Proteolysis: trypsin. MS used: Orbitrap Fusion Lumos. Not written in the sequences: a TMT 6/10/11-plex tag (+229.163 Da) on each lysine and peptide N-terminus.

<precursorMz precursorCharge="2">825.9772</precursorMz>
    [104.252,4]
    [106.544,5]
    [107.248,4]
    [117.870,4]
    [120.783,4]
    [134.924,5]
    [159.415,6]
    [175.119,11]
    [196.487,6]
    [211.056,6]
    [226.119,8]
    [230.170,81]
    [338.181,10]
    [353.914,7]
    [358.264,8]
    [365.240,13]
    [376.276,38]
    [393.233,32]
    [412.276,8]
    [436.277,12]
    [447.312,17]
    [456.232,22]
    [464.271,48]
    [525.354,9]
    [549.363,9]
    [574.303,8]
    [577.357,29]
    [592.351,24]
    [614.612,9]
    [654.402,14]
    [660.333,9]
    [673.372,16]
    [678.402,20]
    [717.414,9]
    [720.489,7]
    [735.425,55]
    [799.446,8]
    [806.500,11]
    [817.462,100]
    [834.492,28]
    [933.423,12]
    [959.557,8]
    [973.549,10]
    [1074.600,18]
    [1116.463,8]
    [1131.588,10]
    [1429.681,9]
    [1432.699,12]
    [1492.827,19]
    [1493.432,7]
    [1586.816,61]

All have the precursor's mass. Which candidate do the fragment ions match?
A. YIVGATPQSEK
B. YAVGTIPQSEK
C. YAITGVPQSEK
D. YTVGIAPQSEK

Choice C, YAITGVPQSEK. The matched b and y ions number 5 for A, 6 for B, 11 for C and 5 for D.

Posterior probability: 0.99
Marked peaks: y1 +K 376.276, y3 +SE 592.351, y5 +PQ 817.462, y7 +GV 973.549, y8 +T 1074.600, b1 +Y 393.233, b2 +A 464.271, b3 +I 577.357, b4 +T 678.402, b5 +G 735.425, b6 +V 834.492, y1-18 358.264, y5-18 799.446, b5-18 717.414, a1 365.240, a2 436.277, a3 549.363, a6 806.500, int. PQ 226.119, tag ion 230.170